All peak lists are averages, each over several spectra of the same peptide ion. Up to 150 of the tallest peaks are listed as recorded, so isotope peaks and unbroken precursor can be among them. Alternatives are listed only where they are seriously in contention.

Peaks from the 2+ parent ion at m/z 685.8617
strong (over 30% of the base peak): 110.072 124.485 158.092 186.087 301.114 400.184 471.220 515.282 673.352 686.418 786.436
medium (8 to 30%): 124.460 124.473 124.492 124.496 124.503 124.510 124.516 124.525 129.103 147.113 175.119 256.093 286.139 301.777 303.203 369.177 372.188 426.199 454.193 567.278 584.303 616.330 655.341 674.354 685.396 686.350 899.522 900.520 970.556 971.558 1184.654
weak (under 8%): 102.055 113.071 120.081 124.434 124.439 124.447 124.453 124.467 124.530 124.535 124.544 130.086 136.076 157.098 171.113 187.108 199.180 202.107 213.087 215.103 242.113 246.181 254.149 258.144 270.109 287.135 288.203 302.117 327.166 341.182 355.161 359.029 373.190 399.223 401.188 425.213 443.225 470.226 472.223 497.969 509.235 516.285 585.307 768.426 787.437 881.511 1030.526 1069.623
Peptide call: (+58.01)-GADVALIGTPDGVK
Match probability: 99%
Not ruled out: none in contention
PTMs: carboxymethylation on the N-terminus
Molecular formula: C59H99N15O22
Calculated monoisotopic mass: 1369.7089 Da
Intensity explained: 32%
Cleavages seen: 11 of 13
Identified fragments:
y7	673.352
y5	515.282
y8	786.436
y10	970.556
y9	899.522
y3	303.203
internal ADV	286.139
b5-H2O	454.193
y7 13C	674.354
y1	147.113
y6	616.330
y7-H2O	655.341
b6-H2O	567.278
y1-H2O	129.103
y12	1184.654
internal PDGV	369.177
y9 13C	900.520
y10 13C	971.558
y8 13C	787.437
y5 13C	516.285
internal PDG	270.109
y1-NH3	130.086
y11	1069.623
internal DVAL	399.223
y9-H2O	881.511
y8-H2O	768.426
y2	246.181

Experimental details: The sample derives from Escherichia coli. Fragmentation mode: HCD.